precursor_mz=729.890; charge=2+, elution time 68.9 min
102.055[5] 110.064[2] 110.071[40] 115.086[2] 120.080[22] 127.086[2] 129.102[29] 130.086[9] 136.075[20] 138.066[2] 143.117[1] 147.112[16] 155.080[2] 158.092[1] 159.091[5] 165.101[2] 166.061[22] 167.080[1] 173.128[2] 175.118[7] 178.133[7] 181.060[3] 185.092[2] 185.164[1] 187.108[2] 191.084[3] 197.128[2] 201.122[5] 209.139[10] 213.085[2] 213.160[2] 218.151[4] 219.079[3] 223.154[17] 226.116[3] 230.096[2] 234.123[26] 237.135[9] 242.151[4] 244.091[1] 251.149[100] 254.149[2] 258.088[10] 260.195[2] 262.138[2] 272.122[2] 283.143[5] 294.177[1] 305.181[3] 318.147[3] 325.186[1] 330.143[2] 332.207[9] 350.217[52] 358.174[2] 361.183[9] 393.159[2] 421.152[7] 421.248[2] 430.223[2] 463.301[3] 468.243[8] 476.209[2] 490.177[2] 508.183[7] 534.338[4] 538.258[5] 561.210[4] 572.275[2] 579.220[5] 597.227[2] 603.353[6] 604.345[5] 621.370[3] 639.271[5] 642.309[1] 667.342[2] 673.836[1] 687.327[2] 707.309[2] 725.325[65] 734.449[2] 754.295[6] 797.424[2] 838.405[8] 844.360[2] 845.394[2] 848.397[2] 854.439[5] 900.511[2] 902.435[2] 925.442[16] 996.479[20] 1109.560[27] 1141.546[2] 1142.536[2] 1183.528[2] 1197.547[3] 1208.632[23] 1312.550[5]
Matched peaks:
110.071	immonium H
129.102	y1-H2O
130.086	y1-NH3
136.075	immonium Y
147.112	y1
185.164	internal VI-CO
201.122	y2-NH3
209.139	internal HV-CO
213.160	internal VI
218.151	y2
223.154	a2
230.096	internal PC(cam)-CO
237.135	internal HV
251.149	b2
258.088	internal PC(cam)
305.181	y3
332.207	b3-H2O
350.217	b3
421.152	internal PC(cam)Y
463.301	b4
468.243	y4
508.183	internal PC(cam)YS
534.338	b5
579.220	internal PC(cam)YSA
603.353	b6-H2O
621.370	b6
707.309	y6-H2O
725.325	y6
734.449	b7
838.405	y7
925.442	y8
996.479	y9
1109.560	y10
1208.632	y11
Match: LHVIASLPC(cam)YSAK [confident]
Modifications: carbamidomethylation on C9
Molecular formula: C66H107N17O18S
Cleavages seen: 10 of 12
From protein: Fe-S oxidoreductase (MEDL_30065, A0A8S3SE58)
Protein positions: 170-182
Neutral mass: 1457.765 Da
Residues whose order the peaks leave open: L1-H2, P8-C9

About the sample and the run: The biological source of the sample is Mytilus edulis. Sample details: material: digestive gland mitochondria; extract: phosphoprotein enrichment; treatment: normoxic control. Enzyme: trypsin. Instrument | Q Exactive.